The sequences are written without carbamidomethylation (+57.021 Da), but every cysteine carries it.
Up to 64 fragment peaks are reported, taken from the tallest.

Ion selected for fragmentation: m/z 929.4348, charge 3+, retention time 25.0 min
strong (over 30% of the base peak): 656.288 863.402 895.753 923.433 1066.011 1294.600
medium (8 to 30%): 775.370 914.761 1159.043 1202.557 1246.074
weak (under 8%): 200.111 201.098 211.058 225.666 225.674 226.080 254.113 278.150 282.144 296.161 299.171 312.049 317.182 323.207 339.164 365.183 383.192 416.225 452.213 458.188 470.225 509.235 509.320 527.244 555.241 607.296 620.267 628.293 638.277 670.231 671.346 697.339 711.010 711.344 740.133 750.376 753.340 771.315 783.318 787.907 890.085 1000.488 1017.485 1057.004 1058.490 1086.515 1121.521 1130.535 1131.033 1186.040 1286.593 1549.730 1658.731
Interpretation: TPPSSGEPPKSGDRSGYSSPGSPGTPGSR (confidence 90%)
PTMs: none
Chemical formula: C115H180N36O45
Calculated mass: 2785.2903 Da
Precursor mass error: -2.8 ppm
Backbone bonds with an ion: 13 of 28
Observed mass: 2785.283 Da
Residues the ladder does not order: P9-D13, S15-Y17, S18-S22, P23-T25, P26-R29
Fragment matches:
  416.225 y(4)
  671.346 y(7)
  1086.515 y(12)
  1549.730 y(16)
  775.370 y(16) 2+
  1017.485 y(21) 2+
  1066.011 y(22) 2+
  1130.535 y(23) 2+
  1159.043 y(24) 2+
  1202.557 y(25) 2+
  1246.074 y(26) 2+
  1294.600 y(27) 2+
  863.402 y(27) 3+
  895.753 y(28) 3+
  296.161 b(3)
  383.192 b(4)
  470.225 b(5)
  527.244 b(6)
  656.288 b(7)
  753.340 b(8)
  697.339 b(14) 2+
  1058.490 b(22) 2+
  1186.040 b(25) 2+
  1057.004 y(22)-H2O 2+
  1121.521 y(23)-H2O 2+
  278.150 b(3)-H2O
  365.183 b(4)-H2O
  452.213 b(5)-H2O
  509.235 b(6)-H2O
  638.277 b(7)-H2O
  628.293 a(7)
  923.433 parent-H2O 3+
  282.144 internal PPS
  323.207 internal PPK
  339.164 internal PGSP
  458.188 internal PSSGE
  555.241 internal PPSSGE
  1131.033 y(23) 2+ isotope

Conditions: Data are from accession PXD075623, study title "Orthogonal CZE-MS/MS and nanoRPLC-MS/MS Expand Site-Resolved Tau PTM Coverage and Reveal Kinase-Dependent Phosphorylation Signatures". The sample comes from Homo sapiens. FASP digestion: DTT reduction, iodoacetamide alkylation, overnight trypsin; CZE-MS/MS or nanoRPLC (C18, 70 min gradient) coupled to Orbitrap Exploris 480, DDA; search with variable phosphorylation, ptmRS localization. Sample conditions: material: recombinant tau protein; treatment: GSK3β in vitro phosphorylation; tau isoform: 2N4R. Cleaved with trypsin. How were the spectra acquired? On Orbitrap Exploris 480, using HCD.